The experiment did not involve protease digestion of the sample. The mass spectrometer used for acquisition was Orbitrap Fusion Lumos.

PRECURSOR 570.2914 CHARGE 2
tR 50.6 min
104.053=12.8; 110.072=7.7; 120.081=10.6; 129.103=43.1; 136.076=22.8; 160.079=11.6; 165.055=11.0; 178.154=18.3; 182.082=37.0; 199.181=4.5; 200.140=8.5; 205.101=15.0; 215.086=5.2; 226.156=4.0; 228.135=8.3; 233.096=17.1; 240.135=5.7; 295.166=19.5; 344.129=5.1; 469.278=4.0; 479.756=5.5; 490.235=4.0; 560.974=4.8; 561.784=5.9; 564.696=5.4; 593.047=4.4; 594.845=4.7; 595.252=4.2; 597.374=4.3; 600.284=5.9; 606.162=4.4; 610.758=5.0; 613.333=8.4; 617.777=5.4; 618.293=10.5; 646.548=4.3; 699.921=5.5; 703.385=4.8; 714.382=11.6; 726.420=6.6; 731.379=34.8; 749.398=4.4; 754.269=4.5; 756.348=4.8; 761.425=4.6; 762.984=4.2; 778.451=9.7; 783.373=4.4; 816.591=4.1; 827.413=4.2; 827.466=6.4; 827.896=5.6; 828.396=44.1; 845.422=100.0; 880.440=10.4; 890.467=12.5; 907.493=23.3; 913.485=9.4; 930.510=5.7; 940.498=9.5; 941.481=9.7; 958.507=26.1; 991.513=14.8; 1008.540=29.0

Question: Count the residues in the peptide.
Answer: 9 amino acid residues.

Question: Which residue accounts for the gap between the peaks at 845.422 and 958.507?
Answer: A residue mass of 113.084, that of leucine or isoleucine (L/I), matches the observed gap of 113.085.

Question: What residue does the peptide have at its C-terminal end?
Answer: Tyrosine, symbol Y.

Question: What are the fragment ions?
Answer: imm. M (104.053) | imm. Y (136.076) | y1 (182.082) | int(LN-CO) (200.140) | a2 (205.101) | b2-H2O (215.086) | int(LN) (228.135) | b2 (233.096) | y2 (295.166) | b3-H2O (344.129) | int(QLNL) (469.278) | b8++ (479.756) | b4 (490.235) | parent-NH3++ (561.784) | b5-H2O (600.284) | b5 (618.293) | a6 (703.385) | b6 (731.379) | y6-NH3 (761.425) | y6 (778.451) | b7-H2O (827.413) | b7-NH3 (828.396) | b7 (845.422) | y7-NH3 (890.467) | y7 (907.493) | a8 (930.510) | b8-H2O (940.498) | b8-NH3 (941.481) | b8 (958.507) | y8-NH3 (991.513) | y8 (1008.540)

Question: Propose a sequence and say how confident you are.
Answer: MTEKQLNLY, probability 99%

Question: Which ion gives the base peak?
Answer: That peak, m/z 845.422, is b7: the first 7 residues (MTEKQLN), charge 1+.